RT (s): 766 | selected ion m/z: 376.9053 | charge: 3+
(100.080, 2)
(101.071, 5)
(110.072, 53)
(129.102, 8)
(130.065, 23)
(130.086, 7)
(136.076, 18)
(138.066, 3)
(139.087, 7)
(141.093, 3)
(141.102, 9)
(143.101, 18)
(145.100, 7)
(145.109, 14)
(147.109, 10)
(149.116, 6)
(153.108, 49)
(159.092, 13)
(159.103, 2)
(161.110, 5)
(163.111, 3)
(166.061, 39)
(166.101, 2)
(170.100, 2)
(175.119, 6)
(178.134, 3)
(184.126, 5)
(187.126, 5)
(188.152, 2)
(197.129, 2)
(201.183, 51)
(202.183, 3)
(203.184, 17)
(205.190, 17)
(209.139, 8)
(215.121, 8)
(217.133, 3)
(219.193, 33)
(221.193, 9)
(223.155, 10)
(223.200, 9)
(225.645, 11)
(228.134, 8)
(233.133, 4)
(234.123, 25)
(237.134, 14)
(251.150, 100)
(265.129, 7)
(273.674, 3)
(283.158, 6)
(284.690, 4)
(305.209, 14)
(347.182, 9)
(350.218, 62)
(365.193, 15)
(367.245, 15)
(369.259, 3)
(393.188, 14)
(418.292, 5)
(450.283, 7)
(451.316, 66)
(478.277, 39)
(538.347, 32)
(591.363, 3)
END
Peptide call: LHNLISK[iTRAQ8plex]
Reliability: high
Calculated monoisotopic mass: 1127.6969 Da
Precursor mass error: -2.5 ppm
Matched intensity: 35%
Cleavages seen: 5 of 6
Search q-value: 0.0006
Measured neutral mass: 1127.694 Da
Annotated peaks: 451.32 [y1], 538.35 [y2], 251.15 [b2], 365.19 [b3], 478.28 [b4], 591.36 [b5], 347.18 [b3-H2O], 223.16 [a2], 450.28 [a4], 110.07 [immonium H]

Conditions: The peptides result from digestion with trypsin. The mass spectrometer used for acquisition was Q Exactive.